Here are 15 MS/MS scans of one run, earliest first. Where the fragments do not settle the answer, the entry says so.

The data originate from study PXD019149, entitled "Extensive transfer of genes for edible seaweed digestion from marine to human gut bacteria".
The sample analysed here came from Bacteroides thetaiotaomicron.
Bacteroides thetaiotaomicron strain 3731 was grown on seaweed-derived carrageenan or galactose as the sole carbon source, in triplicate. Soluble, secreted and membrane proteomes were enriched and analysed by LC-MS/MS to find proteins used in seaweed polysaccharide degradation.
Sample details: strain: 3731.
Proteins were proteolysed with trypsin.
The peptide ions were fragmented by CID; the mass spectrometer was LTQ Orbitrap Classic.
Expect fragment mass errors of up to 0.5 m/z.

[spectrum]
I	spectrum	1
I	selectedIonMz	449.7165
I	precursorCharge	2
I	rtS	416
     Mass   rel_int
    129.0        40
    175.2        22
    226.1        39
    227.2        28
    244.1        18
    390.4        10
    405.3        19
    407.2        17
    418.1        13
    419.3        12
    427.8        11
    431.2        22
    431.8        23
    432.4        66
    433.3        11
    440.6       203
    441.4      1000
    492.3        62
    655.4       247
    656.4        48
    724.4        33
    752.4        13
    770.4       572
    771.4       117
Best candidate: KDYSTER
Probability correct: 0.99
PTMs: none | Formula: C37H59N11O15 | Error: -0.8 ppm | Bonds covered: 5 of 6 | Protein: Small ribosomal subunit protein uS15 (rpsO, Q8A418) | Order not fixed by the main ion series: T5-E6
Assignments:
- y1, 175.2
- b2-H2O, 226.1
- b2, 244.1
- y3, 405.3
- prec-H2O++, 440.6
- y4, 492.3
- y5, 655.4
- y5 iso1, 656.4
- b6, 724.4
- y6-H2O, 752.4
- y6, 770.4
- y6 iso1, 771.4

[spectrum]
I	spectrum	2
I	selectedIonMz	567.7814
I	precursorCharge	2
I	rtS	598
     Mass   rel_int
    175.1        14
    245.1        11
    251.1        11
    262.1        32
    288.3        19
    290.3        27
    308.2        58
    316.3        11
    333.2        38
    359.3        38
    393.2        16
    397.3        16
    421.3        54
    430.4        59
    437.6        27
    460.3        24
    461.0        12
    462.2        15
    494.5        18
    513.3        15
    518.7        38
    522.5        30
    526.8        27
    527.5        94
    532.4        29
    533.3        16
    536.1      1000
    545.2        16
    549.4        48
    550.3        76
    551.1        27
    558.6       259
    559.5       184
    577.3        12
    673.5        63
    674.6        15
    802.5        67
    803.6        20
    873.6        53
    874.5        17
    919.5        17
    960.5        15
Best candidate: M[Oxidation]NAEDKAALR
Probability correct: 0.99
PTMs: oxidation on M1 | Formula: C45H79N15O17S | Error: -1.5 ppm | Bonds covered: 7 of 9 | Protein: Small ribosomal subunit protein uS9 (rpsI, Q8A0Z5) | Order not fixed by the main ion series: M1-N2, A8-L9
Assignments:
- b2, 262.1
- b3, 333.2
- y3, 359.3
- y4, 430.4
- y8++, 437.6
- y5, 558.6
- b5, 577.3
- y6, 673.5
- y6 iso1, 674.6
- y7, 802.5
- y7 iso1, 803.6
- y8, 873.6
- y8 iso1, 874.5
- b9, 960.5

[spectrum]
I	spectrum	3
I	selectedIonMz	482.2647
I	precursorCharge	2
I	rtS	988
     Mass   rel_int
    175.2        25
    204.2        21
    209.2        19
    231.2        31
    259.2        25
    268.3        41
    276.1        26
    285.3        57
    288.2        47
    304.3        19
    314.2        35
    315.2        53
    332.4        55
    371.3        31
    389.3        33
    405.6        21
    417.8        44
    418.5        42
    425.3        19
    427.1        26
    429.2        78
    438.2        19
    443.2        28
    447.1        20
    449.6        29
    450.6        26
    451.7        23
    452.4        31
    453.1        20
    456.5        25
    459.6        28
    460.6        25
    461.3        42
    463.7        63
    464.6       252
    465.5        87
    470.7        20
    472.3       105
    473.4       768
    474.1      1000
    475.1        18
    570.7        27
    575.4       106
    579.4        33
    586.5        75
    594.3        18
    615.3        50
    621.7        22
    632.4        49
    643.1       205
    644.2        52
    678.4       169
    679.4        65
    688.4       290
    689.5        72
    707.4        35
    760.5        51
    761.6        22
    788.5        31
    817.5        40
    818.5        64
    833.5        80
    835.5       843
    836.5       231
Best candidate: KFLNEQGK
Probability correct: 0.99
PTMs: none | Formula: C43H70N12O13 | Error: -3.8 ppm | Bonds covered: 6 of 7 | Protein: Small ribosomal subunit protein bS18 (rpsR, Q8A5S6) | Order not fixed by the main ion series: G7-K8
Assignments:
- y2, 204.2
- b2-NH3, 259.2
- y3-H2O, 314.2
- y3-NH3, 315.2
- y3, 332.4
- b3-H2O, 371.3
- b3, 389.3
- y4, 461.3
- prec-H2O++, 473.4
- y5, 575.4
- b5-NH3, 615.3
- b5, 632.4
- y6, 688.4
- y6 iso1, 689.5
- b6, 760.5
- b6 iso1, 761.6
- y7-NH3, 818.5
- y7, 835.5
- y7 iso1, 836.5

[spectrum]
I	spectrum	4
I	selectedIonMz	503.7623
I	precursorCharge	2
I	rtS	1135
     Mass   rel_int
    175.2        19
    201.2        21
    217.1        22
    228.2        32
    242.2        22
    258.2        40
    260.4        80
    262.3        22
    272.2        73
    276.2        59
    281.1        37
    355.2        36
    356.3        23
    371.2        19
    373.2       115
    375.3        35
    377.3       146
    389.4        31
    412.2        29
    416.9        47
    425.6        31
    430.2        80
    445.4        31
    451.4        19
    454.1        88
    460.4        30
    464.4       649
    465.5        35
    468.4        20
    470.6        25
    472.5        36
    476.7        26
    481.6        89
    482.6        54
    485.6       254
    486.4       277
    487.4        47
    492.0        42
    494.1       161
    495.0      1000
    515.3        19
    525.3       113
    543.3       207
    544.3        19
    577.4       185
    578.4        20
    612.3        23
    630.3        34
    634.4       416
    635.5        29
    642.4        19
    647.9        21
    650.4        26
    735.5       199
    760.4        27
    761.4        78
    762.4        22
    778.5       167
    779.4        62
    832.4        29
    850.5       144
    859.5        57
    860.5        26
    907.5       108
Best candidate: VGDTGISTTR
Probability correct: 0.99
PTMs: none | Formula: C40H71N13O17 | Error: +1.0 ppm | Bonds covered: 9 of 9 | Order not fixed by the main ion series: none
Assignments:
- y1, 175.2
- y2-H2O, 258.2
- b3, 272.2
- y2, 276.2
- b4-H2O, 355.2
- b4, 373.2
- y3, 377.3
- b5-H2O, 412.2
- b5, 430.2
- y4, 464.4
- y4 iso1, 465.5
- prec-H2O++, 495.0
- b6-H2O, 525.3
- b6, 543.3
- b6 iso1, 544.3
- y5, 577.4
- y5 iso1, 578.4
- b7-H2O, 612.3
- b7, 630.3
- y6, 634.4
- y6 iso1, 635.5
- y7, 735.5
- y8, 850.5
- y9, 907.5

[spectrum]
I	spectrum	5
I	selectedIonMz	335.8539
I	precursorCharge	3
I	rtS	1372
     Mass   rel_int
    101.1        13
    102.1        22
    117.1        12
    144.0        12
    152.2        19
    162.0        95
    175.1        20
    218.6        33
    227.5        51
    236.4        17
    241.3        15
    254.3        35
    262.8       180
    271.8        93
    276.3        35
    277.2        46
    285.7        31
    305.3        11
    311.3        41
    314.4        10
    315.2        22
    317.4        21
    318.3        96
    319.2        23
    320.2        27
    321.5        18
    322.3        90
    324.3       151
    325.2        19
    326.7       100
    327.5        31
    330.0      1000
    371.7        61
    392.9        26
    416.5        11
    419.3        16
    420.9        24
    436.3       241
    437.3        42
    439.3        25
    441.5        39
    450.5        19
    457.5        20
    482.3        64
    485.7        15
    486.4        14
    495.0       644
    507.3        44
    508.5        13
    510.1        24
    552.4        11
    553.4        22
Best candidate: QKEIANFR
Probability correct: 0.99
PTMs: none | Formula: C44H72N14O13 | Error: -0.5 ppm | Bonds covered: 5 of 7 | Protein: Sec translocon accessory complex subunit YajC (yajC, A0A0P0FGI8) | Order not fixed by the main ion series: K2-I4
Assignments:
- y2++, 162.0
- y1, 175.1
- y4++, 254.3
- y2, 322.3
- prec-H2O+++, 330.0
- y3, 436.3
- y3 iso1, 437.3
- y7++, 439.3
- y4, 507.3

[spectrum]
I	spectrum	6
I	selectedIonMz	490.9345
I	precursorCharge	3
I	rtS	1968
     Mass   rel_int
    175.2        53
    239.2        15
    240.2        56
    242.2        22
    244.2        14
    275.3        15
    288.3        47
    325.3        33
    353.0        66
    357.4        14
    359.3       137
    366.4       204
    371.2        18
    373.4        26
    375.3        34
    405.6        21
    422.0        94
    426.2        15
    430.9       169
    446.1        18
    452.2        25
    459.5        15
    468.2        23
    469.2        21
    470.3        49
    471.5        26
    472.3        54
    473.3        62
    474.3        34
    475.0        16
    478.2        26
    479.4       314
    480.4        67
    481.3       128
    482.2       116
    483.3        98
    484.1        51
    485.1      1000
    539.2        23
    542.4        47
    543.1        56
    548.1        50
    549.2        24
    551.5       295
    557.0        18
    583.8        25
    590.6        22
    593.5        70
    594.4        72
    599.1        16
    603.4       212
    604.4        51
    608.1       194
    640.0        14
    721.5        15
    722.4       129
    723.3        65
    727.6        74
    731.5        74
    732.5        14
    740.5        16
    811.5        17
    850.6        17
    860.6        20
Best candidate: QQIQIEKDEAIR
Probability correct: 0.99
PTMs: none | Formula: C62H107N19O22 | Error: -1.4 ppm | Bonds covered: 8 of 11 | Protein: ATP synthase subunit b (atpF, Q8A9U9) | Order not fixed by the main ion series: Q4-I5, D8-E9
Assignments:
- y1, 175.2
- b2-NH3, 240.2
- y2, 288.3
- y3, 359.3
- y6++, 366.4
- y7-H2O++, 422.0
- y7++, 430.9
- b4-NH3, 481.3
- prec-H2O+++, 485.1
- y9++, 551.5
- b5-H2O, 593.5
- b5-NH3, 594.4
- y5, 603.4
- y5 iso1, 604.4
- y10++, 608.1
- b6-H2O, 722.4
- b6-H2O iso1, 723.3
- y6, 731.5
- y6 iso1, 732.5
- b6, 740.5
- y7, 860.6

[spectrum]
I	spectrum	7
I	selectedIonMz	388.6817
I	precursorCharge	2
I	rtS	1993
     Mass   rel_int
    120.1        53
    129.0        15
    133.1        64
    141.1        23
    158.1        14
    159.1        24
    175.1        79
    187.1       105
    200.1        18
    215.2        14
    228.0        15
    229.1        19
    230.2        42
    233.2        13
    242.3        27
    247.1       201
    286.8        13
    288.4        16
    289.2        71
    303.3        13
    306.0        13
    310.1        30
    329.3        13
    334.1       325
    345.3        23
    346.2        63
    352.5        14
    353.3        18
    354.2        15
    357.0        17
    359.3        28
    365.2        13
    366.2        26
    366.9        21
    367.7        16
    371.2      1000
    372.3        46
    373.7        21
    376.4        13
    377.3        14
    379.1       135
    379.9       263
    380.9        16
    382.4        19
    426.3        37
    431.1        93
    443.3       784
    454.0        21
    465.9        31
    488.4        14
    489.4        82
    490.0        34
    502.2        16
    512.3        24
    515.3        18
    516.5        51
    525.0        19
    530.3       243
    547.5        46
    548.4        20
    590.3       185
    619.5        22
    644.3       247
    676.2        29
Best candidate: GEFPVNN
Probability correct: 0.99
PTMs: none | Formula: C34H49N9O12 | Error: -1.6 ppm | Bonds covered: 5 of 6 | Protein: Large ribosomal subunit protein uL11 (rplK, Q8A465) | Order not fixed by the main ion series: G1-E2
Assignments:
- Imm-F, 120.1
- y1, 133.1
- a2, 159.1
- b2, 187.1
- y2-NH3, 230.2
- y2, 247.1
- b3, 334.1
- y3, 346.2
- prec-H2O++, 379.9
- y4-NH3, 426.3
- b4, 431.1
- y4, 443.3
- b5-H2O, 512.3
- b5, 530.3
- y5, 590.3
- b6, 644.3

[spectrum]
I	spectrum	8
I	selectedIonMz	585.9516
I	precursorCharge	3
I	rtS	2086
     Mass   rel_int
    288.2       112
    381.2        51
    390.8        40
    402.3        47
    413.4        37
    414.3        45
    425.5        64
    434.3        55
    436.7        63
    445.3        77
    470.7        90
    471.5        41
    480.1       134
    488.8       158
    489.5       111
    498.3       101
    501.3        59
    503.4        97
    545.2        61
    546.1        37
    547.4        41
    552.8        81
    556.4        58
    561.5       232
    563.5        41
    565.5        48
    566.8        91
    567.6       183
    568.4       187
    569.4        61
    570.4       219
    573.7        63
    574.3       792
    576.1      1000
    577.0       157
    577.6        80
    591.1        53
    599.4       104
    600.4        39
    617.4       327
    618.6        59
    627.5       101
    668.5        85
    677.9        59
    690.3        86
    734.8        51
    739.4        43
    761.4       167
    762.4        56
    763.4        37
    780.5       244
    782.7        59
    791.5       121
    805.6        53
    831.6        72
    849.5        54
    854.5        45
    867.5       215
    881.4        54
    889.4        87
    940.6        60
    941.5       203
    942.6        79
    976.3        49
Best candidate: KNFNDAAQSYNTNIR
Probability correct: 0.99
PTMs: none | Formula: C74H114N24O26 | Error: -0.4 ppm | Bonds covered: 9 of 14 | Order not fixed by the main ion series: K1-A6
Assignments:
- y2, 288.2
- b7++, 381.2
- y3, 402.3
- y7++, 434.3
- b8++, 445.3
- b9++, 488.8
- y8++, 498.3
- y4, 503.4
- b10-H2O++, 561.5
- b10++, 570.4
- y5-H2O, 599.4
- y5, 617.4
- y5 iso1, 618.6
- b11++, 627.5
- b12++, 677.9
- b6, 690.3
- b13++, 734.8
- b7, 761.4
- y6, 780.5
- b14++, 791.5
- y7-H2O, 849.5
- y7, 867.5
- b8, 889.4

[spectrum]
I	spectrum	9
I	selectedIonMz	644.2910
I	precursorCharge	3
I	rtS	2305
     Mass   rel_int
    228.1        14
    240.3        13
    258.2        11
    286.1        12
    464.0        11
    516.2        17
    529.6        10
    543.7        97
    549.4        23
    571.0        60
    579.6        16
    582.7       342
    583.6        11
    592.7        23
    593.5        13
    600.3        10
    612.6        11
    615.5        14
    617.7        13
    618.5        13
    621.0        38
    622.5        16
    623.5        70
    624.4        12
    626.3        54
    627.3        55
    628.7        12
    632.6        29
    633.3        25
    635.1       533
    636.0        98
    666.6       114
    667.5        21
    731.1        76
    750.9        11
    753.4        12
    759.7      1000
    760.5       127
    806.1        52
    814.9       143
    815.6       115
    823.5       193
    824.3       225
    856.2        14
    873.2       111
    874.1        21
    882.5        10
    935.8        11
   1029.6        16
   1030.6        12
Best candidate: ADVQGEFEEHAEEERR
Probability correct: 0.90
PTMs: none | Formula: C79H119N25O32 | Error: +3.0 ppm | Bonds covered: 6 of 15 | Protein: Ferritin (BatF92_03190, A0A0P0EWR5) | Order not fixed by the main ion series: A1-D2, E8-R16
Assignments:
- y13-NH3+++ or y13-H2O+++, 543.7
- y13+++, 549.4
- y14+++, 582.7
- y9++, 592.7
- y10++, 666.6
- y11++, 731.1
- y12++, 759.7
- y13++, 823.5
- y14++, 873.2

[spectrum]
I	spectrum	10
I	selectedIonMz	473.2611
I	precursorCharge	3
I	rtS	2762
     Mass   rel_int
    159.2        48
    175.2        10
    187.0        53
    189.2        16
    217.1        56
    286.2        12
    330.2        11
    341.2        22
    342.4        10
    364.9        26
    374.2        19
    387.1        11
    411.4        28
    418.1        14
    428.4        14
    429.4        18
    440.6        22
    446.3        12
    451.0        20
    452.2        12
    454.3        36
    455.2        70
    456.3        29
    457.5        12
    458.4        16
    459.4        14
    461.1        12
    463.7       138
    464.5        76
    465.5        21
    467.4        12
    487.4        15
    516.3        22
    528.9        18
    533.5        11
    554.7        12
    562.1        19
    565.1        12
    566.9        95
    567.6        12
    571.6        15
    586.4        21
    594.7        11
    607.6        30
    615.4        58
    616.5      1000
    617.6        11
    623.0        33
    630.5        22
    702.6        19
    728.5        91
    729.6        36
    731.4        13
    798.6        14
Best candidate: SVVTEAVESVNKR
Probability correct: 0.90
PTMs: none | Formula: C59H104N18O22 | Error: +3.0 ppm | Bonds covered: 2 of 12 | Protein: Methylglyoxal synthase (mgsA, A0A0P0F6Y3) | Order not fixed by the main ion series: S1-V2, T4-R13
Assignments:
- a2, 159.2
- b2, 187.0
- y11+++, 411.4
- y10++, 566.9
- y5-NH3, 586.4
- y11++, 616.5

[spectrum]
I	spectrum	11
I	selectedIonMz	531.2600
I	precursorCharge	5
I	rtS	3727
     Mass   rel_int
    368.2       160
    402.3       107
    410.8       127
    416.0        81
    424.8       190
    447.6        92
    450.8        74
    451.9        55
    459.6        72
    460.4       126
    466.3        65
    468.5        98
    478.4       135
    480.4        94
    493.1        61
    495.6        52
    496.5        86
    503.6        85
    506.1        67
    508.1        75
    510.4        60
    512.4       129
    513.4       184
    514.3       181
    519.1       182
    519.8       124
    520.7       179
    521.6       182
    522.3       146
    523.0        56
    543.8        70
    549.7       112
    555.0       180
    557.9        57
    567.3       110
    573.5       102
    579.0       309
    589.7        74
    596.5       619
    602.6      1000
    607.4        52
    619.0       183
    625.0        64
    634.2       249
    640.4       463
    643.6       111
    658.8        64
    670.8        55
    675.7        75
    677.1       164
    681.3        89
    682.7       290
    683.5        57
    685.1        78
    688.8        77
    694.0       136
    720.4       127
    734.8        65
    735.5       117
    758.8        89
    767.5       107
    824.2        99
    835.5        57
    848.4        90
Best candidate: KEGYEQISAIFTETADQEKEHAK
Probability correct: 0.98
PTMs: none | Formula: C115H178N30O42 | Error: -3.0 ppm | Bonds covered: 9 of 22 | Protein: Rubrerythrin (rbr, A0A0P0FUT1) | Order not fixed by the main ion series: K1-E5, T14-K23
Assignments:
- b6++, 368.2
- b7++, 424.8
- y4-H2O, 466.3
- b8++, 468.5
- y10++, 579.0
- y16+++, 602.6
- b5, 607.4
- y17+++, 640.4
- y11++, 643.6
- y12++, 694.0
- b6, 735.5
- y13++, 767.5
- y14++, 824.2
- b7, 848.4

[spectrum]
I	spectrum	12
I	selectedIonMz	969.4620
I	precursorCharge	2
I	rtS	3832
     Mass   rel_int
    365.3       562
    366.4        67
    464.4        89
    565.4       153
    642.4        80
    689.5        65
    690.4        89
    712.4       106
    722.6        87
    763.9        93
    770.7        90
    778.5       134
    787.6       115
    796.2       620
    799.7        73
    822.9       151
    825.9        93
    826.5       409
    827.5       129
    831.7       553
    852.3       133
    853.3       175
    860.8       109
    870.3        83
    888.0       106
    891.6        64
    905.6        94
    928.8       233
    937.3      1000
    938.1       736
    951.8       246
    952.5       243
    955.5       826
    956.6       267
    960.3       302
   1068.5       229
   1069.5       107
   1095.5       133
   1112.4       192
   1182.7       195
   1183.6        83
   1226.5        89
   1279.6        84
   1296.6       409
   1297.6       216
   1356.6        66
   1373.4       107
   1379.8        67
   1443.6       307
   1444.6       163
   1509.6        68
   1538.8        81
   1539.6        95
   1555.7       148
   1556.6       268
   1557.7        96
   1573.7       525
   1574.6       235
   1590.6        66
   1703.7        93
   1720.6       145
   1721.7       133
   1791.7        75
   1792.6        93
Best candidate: YLAFM[Oxidation]NNIENM[Oxidation]TVFAK
Probability correct: 0.99
PTMs: oxidation on M5 and oxidation on M11 | Formula: C87H132N20O26S2 | Error: +1.6 ppm | Bonds covered: 15 of 15 | Protein: Rubrerythrin (rbr, A0A0P0FUT1) | Order not fixed by the main ion series: none
Assignments:
- y3, 365.3
- y3 iso1, 366.4
- y4, 464.4
- y5, 565.4
- b5, 642.4
- y6, 712.4
- y12++, 722.6
- y13++, 796.2
- y7, 826.5
- y7 iso1, 827.5
- y14++, 831.7
- b7-H2O, 852.3
- b7-NH3, 853.3
- b7, 870.3
- y15++, 888.0
- y8, 955.5
- y8 iso1, 956.6
- prec-H2O++, 960.3
- y9, 1068.5
- y9 iso1, 1069.5
- b9-NH3, 1095.5
- b9, 1112.4
- y10, 1182.7
- y10 iso1, 1183.6
- b10, 1226.5
- y11-NH3, 1279.6
- y11, 1296.6
- y11 iso1, 1297.6
- b11-NH3, 1356.6
- b11, 1373.4
- y12, 1443.6
- y12 iso1, 1444.6
- b13-H2O, 1555.7
- b13-NH3, 1556.6
- b13-NH3 iso1, 1557.7
- b13, 1573.7
- b13 iso1, 1574.6
- y13, 1590.6
- b14-NH3, 1703.7
- b14, 1720.6
- b14 iso1, 1721.7
- b15, 1791.7
- b15 iso1, 1792.6

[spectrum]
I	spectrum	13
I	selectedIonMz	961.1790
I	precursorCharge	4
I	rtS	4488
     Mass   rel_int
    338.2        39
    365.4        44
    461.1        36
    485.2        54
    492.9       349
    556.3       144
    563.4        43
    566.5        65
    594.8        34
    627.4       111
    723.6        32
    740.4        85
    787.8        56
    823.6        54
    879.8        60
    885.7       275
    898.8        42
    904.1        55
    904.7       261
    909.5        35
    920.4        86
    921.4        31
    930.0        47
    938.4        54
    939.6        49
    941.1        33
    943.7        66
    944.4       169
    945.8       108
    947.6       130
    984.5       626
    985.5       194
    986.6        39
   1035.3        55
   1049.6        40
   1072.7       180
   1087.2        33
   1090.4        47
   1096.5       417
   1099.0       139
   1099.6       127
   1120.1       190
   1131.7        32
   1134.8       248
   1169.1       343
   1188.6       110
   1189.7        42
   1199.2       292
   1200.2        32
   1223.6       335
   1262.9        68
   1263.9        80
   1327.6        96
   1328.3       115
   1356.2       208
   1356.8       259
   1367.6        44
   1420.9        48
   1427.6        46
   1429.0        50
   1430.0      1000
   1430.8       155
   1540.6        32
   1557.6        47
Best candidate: AAAAGEHEEWSLDYPHFADVAEQEGFPM[Oxidation]IAAM[Oxidation]YR
Probability correct: 0.99
PTMs: oxidation on M28 and oxidation on M32 | Formula: C171H241N43O55S2 | Error: +1.2 ppm | Bonds covered: 14 of 33 | Protein: Rubrerythrin (rbr, A0A0P0FUT1) | Order not fixed by the main ion series: A1-D13, Y14-D19, Q23-E24, P27-M28
Assignments:
- y2, 338.2
- y3, 485.2
- y8++, 492.9
- y4, 556.3
- y9++, 566.5
- y10++, 594.8
- y5, 627.4
- y6, 740.4
- y14++, 823.6
- b24+++, 885.7
- b25+++, 904.7
- b17-H2O++ or b26-H2O+++, 947.6
- y8, 984.5
- y8 iso1, 985.5
- b19++, 1049.6
- b29+++, 1072.7
- b30+++, 1096.5
- b20++ or y19-H2O++, 1099.0
- b31+++, 1120.1
- y9, 1131.7
- b21++, 1134.8
- b32+++, 1169.1
- y10, 1188.6
- y10 iso1, 1189.7
- b22++, 1199.2
- b33+++, 1223.6
- b24++, 1327.6
- b25++, 1356.2
- b13, 1367.6
- y12-H2O, 1427.6
- b26++, 1430.0
- y13-NH3, 1557.6

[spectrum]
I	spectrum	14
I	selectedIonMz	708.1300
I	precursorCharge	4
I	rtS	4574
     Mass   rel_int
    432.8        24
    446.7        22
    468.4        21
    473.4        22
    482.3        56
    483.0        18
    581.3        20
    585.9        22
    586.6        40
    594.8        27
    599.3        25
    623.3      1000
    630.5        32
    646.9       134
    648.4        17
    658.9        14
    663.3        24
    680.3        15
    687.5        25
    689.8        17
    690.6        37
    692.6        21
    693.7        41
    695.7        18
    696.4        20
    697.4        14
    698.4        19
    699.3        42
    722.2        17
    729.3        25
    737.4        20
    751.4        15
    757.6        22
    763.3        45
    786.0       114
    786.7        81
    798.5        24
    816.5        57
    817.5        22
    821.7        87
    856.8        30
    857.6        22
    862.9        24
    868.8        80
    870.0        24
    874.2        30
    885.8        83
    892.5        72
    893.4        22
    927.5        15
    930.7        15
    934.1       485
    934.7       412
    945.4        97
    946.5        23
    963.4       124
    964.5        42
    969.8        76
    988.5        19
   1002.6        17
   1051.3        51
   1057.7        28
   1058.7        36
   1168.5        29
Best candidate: LLGTSAWYAPGAAGAFVVESILHDQKK
Probability correct: 0.99
PTMs: none | Formula: C131H201N33O37 | Error: +1.7 ppm | Bonds covered: 7 of 26 | Protein: Malate dehydrogenase (mdh, Q8A0W0) | Order not fixed by the main ion series: L1-S5, A6-W7, G11-A12, G14-K27
Assignments:
- y18+++, 623.3
- b13++, 630.5
- y19+++, 646.9
- b7, 729.3
- y14++, 786.0
- y22+++, 786.7
- y15++, 821.7
- y17++, 885.8
- b8, 892.5
- b8 iso1, 893.4
- y18++, 934.1
- b9-H2O, 945.4
- b9-H2O iso1, 946.5
- b9, 963.4
- b9 iso1, 964.5

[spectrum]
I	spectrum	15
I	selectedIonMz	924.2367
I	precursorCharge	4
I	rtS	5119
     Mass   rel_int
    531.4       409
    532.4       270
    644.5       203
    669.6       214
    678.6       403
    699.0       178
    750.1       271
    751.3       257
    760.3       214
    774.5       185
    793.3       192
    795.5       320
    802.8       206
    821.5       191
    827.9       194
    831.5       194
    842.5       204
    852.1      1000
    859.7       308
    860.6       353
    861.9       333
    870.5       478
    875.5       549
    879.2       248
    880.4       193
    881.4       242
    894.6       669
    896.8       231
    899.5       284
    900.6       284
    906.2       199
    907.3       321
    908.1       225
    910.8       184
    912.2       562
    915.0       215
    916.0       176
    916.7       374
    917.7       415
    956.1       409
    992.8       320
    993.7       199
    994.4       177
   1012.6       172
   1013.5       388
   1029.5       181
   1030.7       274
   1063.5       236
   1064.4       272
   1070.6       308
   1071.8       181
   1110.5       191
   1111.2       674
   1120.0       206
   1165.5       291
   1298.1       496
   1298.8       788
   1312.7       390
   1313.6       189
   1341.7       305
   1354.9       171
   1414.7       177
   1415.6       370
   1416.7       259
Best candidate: EVNELATILKEEYGIEPAAAAVAVAAGPAAGAAAVEEK
Probability correct: 0.60
Other possibilities: none of these, probability 0.40
Assignments:
- y8, 774.5
- b14++, 795.5
- a8, 842.5
- b15++, 852.1
- b8, 870.5
- y10-NH3, 899.5
- b16++ or y10, 916.7
- y11, 1013.5
- y12, 1070.6
- b26++, 1312.7